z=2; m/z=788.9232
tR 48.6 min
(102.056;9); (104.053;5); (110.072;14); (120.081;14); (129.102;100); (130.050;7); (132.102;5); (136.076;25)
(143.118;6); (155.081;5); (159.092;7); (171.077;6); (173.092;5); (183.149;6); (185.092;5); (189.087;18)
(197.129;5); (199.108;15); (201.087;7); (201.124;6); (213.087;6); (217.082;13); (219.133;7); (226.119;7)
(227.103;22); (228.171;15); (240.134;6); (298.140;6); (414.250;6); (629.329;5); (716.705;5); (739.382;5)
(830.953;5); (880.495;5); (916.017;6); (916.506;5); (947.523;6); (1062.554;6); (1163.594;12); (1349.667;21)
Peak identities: 132.102: y1; 219.133: y2; 947.523: y9; 1062.554: y10; 1163.594: y11; 1349.667: y12; 739.382: y13++; 228.171: b2; 414.250: b3; 629.329: b11++; 201.124: y2-H2O; 102.056: immonium E; 159.092: immonium W
Proposed peptides:
#1 VKWTDAERSAITSL | high
Modifications: none
Chemical formula: C69H113N19O23
Monoisotopic mass: 1575.8257 Da
Explained intensity: 25%
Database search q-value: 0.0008

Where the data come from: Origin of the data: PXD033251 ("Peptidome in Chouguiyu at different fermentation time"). Species sampled: Siniperca chuatsi. Experimental condition: material: fermented fish (Chouguiyu); treatment: spontaneous fermentation; time: 8 days fermentation; extract: peptide extract (0.01 M HCl, ethanol deproteinised). Digestion enzyme: none used. Fragment spectra were generated by HCD and measured on Q Exactive HF.